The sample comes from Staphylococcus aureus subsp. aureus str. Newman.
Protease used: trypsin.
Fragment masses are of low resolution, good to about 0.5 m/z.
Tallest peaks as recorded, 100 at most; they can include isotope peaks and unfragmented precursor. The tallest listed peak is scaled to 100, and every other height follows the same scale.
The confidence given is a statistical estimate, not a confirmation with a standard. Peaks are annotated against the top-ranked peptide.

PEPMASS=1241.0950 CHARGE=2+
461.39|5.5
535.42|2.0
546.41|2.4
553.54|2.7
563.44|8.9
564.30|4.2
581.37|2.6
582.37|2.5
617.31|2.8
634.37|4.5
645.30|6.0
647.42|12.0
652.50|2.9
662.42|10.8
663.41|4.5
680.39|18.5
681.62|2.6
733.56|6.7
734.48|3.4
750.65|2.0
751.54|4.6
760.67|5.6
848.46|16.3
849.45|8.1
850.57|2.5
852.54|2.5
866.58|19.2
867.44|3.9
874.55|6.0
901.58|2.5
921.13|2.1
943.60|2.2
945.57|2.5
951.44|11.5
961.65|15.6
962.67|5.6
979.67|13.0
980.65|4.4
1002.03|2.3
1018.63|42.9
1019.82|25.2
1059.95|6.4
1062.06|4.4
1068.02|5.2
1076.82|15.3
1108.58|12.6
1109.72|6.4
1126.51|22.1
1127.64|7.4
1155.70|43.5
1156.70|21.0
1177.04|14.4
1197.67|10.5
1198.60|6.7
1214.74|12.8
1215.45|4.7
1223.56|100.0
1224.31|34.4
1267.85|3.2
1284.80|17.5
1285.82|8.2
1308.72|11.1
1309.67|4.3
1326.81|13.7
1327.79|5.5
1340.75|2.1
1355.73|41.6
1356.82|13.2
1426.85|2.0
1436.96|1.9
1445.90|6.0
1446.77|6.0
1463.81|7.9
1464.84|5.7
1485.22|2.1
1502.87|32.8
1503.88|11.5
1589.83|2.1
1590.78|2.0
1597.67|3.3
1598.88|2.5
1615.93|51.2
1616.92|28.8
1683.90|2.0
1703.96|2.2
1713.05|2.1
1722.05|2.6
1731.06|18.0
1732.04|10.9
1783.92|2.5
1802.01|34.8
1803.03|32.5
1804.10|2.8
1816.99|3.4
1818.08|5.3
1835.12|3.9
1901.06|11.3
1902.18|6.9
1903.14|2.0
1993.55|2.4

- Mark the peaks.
  y3+ = 461.39, y4+ = 647.42, y5+ = 760.67, y6+ = 874.55, y8+ = 1018.63, y9+ = 1155.70, y10+ = 1284.80, y11+ = 1355.73, y12+ = 1502.87, y13+ = 1615.93, y14+ = 1731.06, y15+ = 1802.01, y15++ = 901.58, y16+ = 1901.06, y16++ = 951.44, y18++ = 1076.82, y20++ = 1177.04, b5+ = 581.37, b6+ = 680.39, b7+ = 751.54, b8+ = 866.58, b9+ = 979.67, b11+ = 1197.67, b12+ = 1326.81, b13+ = 1463.81, b16+ = 1722.05, b17+ = 1835.12, y7-H2O+ = 943.60, y14-H2O+ = 1713.05, y15-H2O+ = 1783.92, b5-H2O+ = 563.44, b6-H2O+ = 662.42, b7-H2O+ = 733.56, b8-H2O+ = 848.46, b10-H2O+ = 1108.58, b12-H2O+ = 1308.72, b13-H2O+ = 1445.90, b15-H2O+ = 1589.83, b16-H2O+ = 1703.96, b17-H2O+ = 1816.99, b17-NH3+ = 1818.08, a5+ = 553.54, a6+ = 652.50, y7+ or b9-H2O+ = 961.65, y19++ or b10+ = 1126.51, b8+ M+1 = 867.44, b9+ M+1 = 980.65, y9+ M+1 = 1156.70, b11+ M+1 = 1198.60, y10+ M+1 = 1285.82, b12+ M+1 = 1327.79, y11+ M+1 = 1356.82, b13+ M+1 = 1464.84, y13+ M+1 = 1616.92, y14+ M+1 = 1732.04, y15+ M+1 = 1803.03, y16+ M+1 = 1902.18

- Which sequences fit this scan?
  ETVNHVADLFAEHGSNIWFER[Label:13C(6)15N(4)] (prob. 99%)

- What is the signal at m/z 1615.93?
  Ion: y13+. m/z: 1615.93. Corresponds to the last 13 residues (LFAEHGSNIWFER), charge 1+.

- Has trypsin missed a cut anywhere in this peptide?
  No missed cleavages.

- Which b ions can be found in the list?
  b5, b6, b7, b8, b9, b11, b12, b13, b16 and b17.

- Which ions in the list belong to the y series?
  y3, y4, y5, y6, y8, y9, y10, y11, y12, y13, y14, y15, y16, y18 and y20.